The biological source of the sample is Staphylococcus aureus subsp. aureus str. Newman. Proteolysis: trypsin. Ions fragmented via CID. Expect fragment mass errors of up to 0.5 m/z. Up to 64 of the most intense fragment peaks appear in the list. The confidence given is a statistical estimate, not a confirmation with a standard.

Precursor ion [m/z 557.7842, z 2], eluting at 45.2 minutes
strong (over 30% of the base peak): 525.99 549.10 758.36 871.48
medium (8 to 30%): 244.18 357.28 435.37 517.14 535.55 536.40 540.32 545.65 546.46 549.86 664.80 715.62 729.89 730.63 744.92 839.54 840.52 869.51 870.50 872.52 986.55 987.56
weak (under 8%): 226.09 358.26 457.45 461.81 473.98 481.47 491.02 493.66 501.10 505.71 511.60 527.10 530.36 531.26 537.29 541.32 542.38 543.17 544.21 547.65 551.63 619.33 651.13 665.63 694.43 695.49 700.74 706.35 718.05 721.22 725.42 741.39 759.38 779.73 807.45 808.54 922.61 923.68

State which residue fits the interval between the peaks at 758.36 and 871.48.
The observed gap, 113.12, agrees with the residue mass of leucine or isoleucine (L/I), 113.08.

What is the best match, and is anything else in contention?
KM[+15.9949]GYFDIPK, probability 95%

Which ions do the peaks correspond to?
y2+ 244.18
y3+ 357.28
y3+ isotope 358.26
parent-H2O++ 549.10
y5+ 619.33
b6-NH3+ 741.39
b6+ 758.36
b6+ isotope 759.38
y7+ 839.54
y7+ isotope 840.52
b7+ 871.48
b7+ isotope 872.52
y8+ 986.55
y8+ isotope 987.56

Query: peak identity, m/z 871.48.
m/z 871.48: b7+, the first 7 residues (KMGYFDI), charge 1+.